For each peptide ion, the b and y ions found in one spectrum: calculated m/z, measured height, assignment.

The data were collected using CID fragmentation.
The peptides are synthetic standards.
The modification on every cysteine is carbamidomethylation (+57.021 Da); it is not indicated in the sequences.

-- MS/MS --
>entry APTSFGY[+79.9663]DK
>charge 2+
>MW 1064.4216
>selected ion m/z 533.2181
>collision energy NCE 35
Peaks
{169.097, 60} [b2]
{262.140, 30} [y2]
{270.145, 80} [b3]
{355.133, 80} [y5(2+)]
{357.177, 70} [b4]
{449.173, 170} [y7(2+)]
{497.700, 999} [y8(2+)]
{504.245, 120} [b5]
{505.169, 90} [y3]
{561.267, 30} [b6]
{562.191, 539} [y4]
{709.259, 500} [y5]
{796.291, 420} [y6]
{804.296, 50} [b7]
{897.339, 450} [y7]
{919.323, 80} [b8]
{994.392, 10} [y8]

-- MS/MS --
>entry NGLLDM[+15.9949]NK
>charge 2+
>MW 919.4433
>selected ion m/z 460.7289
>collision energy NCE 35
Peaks
{172.072, 60} [b2]
{261.156, 30} [y2]
{262.113, 10} [y4(2+)]
{285.156, 559} [b3]
{318.655, 30} [y5(2+)]
{375.197, 20} [y6(2+)]
{398.240, 150} [b4]
{403.707, 50} [y7(2+)]
{408.191, 60} [y3]
{513.267, 30} [b5]
{523.218, 420} [y4]
{636.302, 999} [y5]
{660.302, 20} [b6]
{749.386, 80} [y6]
{806.408, 30} [y7]

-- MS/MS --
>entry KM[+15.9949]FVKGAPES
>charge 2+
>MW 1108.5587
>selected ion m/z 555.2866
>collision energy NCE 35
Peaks
{235.092, 20} [y2]
{276.138, 120} [b2]
{294.653, 40} [y6(2+)]
{332.145, 889} [y3]
{354.199, 20} [b6(2+)]
{389.718, 20} [b7(2+)]
{403.182, 50} [y4]
{423.206, 40} [b3]
{438.244, 70} [b8(2+)]
{460.204, 70} [y5]
{491.239, 100} [y9(2+)]
{502.765, 999} [b9(2+)]
{522.274, 260} [b4]
{588.299, 250} [y6]
{650.369, 320} [b5]
{687.367, 130} [y7]
{707.391, 40} [b6]
{778.428, 729} [b7]
{834.436, 629} [y8]
{875.481, 10} [b8]
{981.471, 959} [y9]
{1004.523, 20} [b9]

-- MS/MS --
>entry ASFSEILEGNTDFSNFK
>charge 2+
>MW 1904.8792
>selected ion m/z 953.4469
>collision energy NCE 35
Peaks
{294.181, 40} [y2]
{408.224, 60} [y3]
{486.725, 40} [y8(2+)]
{495.256, 210} [y4]
{522.219, 40} [b5]
{635.304, 130} [b6]
{636.299, 50} [y11(2+)]
{642.325, 170} [y5]
{748.388, 160} [b7]
{757.352, 150} [y6]
{800.878, 20} [y14(2+)]
{858.399, 170} [y7]
{874.412, 20} [y15(2+)]
{877.430, 270} [b8]
{917.928, 30} [y16(2+)]
{934.452, 90} [b9]
{972.442, 180} [y8]
{1029.464, 999} [y9]
{1048.495, 60} [b10]
{1149.542, 90} [b11]
{1158.506, 549} [y10]
{1264.569, 70} [b12]
{1271.590, 430} [y11]
{1384.674, 120} [y12]
{1411.638, 110} [b13]
{1498.670, 40} [b14]
{1513.717, 20} [y13]
{1612.713, 40} [b15]
{1759.781, 40} [b16]

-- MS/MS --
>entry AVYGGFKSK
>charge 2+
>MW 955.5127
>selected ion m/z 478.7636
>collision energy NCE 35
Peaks
{147.113, 10} [y1]
{171.113, 100} [b2]
{234.145, 30} [y2]
{334.176, 30} [b3]
{391.198, 20} [b4]
{393.711, 999} [y7(2+)]
{443.245, 110} [y8(2+)]
{448.219, 40} [b5]
{509.308, 30} [y4]
{566.330, 80} [y5]
{595.287, 50} [b6]
{623.351, 250} [y6]
{723.382, 10} [b7]
{786.414, 500} [y7]
{810.414, 50} [b8]

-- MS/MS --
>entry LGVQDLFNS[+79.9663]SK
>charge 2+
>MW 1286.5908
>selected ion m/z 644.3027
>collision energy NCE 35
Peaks
{270.181, 40} [b3]
{331.631, 10} [y5(2+)]
{388.173, 10} [y6(2+)]
{398.240, 80} [b4]
{401.143, 50} [y3]
{445.686, 10} [y7(2+)]
{509.716, 999} [y8(2+)]
{513.267, 130} [b5]
{515.186, 210} [y4]
{559.250, 160} [y9(2+)]
{626.351, 460} [b6]
{662.255, 150} [y5]
{773.419, 60} [b7]
{775.339, 130} [y6]
{887.462, 50} [b8]
{890.366, 190} [y7]
{1018.424, 20} [y8]
{1117.493, 10} [y9]
{1141.493, 10} [b10]
{1174.514, 20} [y10]

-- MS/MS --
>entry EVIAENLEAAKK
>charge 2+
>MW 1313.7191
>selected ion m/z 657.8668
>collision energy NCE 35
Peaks
{229.118, 77} [b2]
{275.208, 135} [y2]
{342.202, 38} [b3]
{346.245, 38} [y3]
{413.239, 38} [b4]
{417.282, 135} [y4]
{451.751, 38} [y8(2+)]
{487.269, 192} [y9(2+)]
{542.282, 38} [b5]
{543.811, 999} [y10(2+)]
{546.325, 115} [y5]
{584.814, 58} [b11(2+)]
{593.346, 96} [y11(2+)]
{769.409, 38} [b7]
{773.452, 230} [y7]
{898.452, 19} [b8]
{902.494, 230} [y8]
{969.489, 96} [b9]
{973.531, 365} [y9]
{1040.526, 135} [b10]
{1086.615, 135} [y10]
{1168.621, 115} [b11]
{1185.684, 38} [y11]